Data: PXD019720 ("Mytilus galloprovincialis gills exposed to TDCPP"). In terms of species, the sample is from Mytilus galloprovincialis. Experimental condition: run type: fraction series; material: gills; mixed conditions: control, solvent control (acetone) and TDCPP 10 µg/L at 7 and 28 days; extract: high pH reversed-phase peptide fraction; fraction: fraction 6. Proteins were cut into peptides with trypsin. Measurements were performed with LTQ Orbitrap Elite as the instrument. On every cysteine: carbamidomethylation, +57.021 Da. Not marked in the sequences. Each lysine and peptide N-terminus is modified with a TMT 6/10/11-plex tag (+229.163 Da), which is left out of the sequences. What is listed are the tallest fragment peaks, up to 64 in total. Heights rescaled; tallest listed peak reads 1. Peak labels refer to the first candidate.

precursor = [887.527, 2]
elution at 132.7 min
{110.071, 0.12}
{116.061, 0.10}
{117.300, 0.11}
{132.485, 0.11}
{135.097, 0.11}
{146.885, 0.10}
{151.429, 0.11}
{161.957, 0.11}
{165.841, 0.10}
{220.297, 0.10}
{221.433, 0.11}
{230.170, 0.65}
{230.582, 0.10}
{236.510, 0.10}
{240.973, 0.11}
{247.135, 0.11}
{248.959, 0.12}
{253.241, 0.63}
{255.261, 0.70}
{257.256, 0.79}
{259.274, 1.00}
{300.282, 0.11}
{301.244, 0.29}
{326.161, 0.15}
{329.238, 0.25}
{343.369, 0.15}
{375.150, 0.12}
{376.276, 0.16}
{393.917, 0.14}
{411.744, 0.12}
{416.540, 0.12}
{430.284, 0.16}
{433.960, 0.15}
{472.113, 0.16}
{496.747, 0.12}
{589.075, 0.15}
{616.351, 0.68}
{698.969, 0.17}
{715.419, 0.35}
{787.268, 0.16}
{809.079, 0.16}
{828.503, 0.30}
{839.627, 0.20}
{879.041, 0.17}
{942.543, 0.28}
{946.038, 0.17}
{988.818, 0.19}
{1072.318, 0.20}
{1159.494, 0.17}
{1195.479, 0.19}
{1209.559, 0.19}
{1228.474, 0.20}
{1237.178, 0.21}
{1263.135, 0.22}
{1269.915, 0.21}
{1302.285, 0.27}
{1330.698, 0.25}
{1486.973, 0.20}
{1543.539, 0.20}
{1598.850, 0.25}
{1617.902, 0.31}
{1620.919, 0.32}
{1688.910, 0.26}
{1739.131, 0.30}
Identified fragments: 376.28 y1 +K, 329.24 b1 +V, 430.28 b2 +T, 616.35 b4 +AD, 715.42 b5 +V, 828.50 b6 +I, 942.54 b7 +N, 301.24 a1, 230.17 cleaved tag
Call: VTADVINAGTNLK (near certain, 99%)
Chemical formula: C72[13C]8H138N18[15N]2O24; Calculated mass: 1773.0402 Da; Matched intensity: 21%; Bonds covered: 7 of 12; Observed mass: 1773.039 Da; Order taken from the database: A3-D4, A8-L12